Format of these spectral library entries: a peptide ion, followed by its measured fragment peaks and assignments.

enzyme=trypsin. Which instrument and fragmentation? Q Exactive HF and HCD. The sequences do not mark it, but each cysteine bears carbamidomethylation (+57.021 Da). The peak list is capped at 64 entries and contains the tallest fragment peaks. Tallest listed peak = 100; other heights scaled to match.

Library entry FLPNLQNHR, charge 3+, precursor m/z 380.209
84.045 6 Imm-Q-NH3
84.081 14
86.091 4
86.097 100 Imm-L/I
101.071 5 Imm-Q
110.071 12 Imm-H
120.081 95 Imm-F
129.102 22
130.086 6
136.076 16
143.118 5
147.113 11
159.077 4
159.091 8
159.113 4
167.081 4
170.060 4
173.128 12
175.119 24 y1
184.108 4 int PN-CO
187.071 4
187.144 10
191.117 4
199.180 14
200.140 5
201.123 9
203.102 8
212.102 20 int PN
227.175 5
231.097 9
233.165 42 a2
244.163 6
260.197 4
261.159 8 b2
272.173 5
293.490 10 y7 3+
312.178 5 y2
325.185 6 int LPN
334.182 4 y5 2+
357.696 8
372.212 7
391.205 9 y6 2+
418.218 8
426.218 8 y3
431.217 11 y7-NH3 2+
439.733 31 y7 2+
460.250 4
531.301 15
532.269 9
533.269 26
534.286 5
537.253 4 y4-NH3
547.334 4
554.277 11 y4
559.342 8
573.366 7
577.330 5
646.358 7
667.362 21 y5
688.385 7
714.388 5
764.359 4
781.402 19 y6
792.367 8
Assignment confidence: confident